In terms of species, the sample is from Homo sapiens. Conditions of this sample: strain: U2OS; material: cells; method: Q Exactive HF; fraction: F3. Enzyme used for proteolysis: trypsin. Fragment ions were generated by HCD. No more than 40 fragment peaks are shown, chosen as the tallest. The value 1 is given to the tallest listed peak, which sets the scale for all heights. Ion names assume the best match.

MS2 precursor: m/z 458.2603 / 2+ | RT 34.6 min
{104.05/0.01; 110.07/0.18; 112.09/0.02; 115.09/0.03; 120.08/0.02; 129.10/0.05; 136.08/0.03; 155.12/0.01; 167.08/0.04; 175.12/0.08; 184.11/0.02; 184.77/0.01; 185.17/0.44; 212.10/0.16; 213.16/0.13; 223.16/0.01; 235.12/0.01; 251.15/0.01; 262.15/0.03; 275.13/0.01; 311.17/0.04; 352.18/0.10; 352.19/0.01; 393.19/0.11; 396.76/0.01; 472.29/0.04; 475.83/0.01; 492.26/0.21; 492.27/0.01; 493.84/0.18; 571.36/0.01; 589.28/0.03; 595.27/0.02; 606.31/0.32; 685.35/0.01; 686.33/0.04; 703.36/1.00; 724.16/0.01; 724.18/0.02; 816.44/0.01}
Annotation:
175.12	y1 +R
262.15	y2 +S
393.19	y3 +M
492.26	y4 +V
606.31	y5 +N
703.36	y6 +P
352.18	y6++
816.44	y7 +L
213.16	b2 +VL
589.28	y5-NH3
685.35	y6-H2O
686.33	y6-NH3
185.17	a2
184.11	internal PN-CO
212.10	internal PN
311.17	internal PNV
104.05	Imm-M
112.09	Imm-R-NH3
Rank 1: VLPNVMSR
Conf.: confident
Modified residues: none | Calculated mass: 914.5008 Da | Mass error: +5.8 ppm | Backbone bonds with an ion: 7 of 7 | Source protein: Sal-like protein 4 (SALL4, Q9UJQ4) | Position in protein: 322-329 | Species: Homo sapiens | Order not fixed by the main ion series: none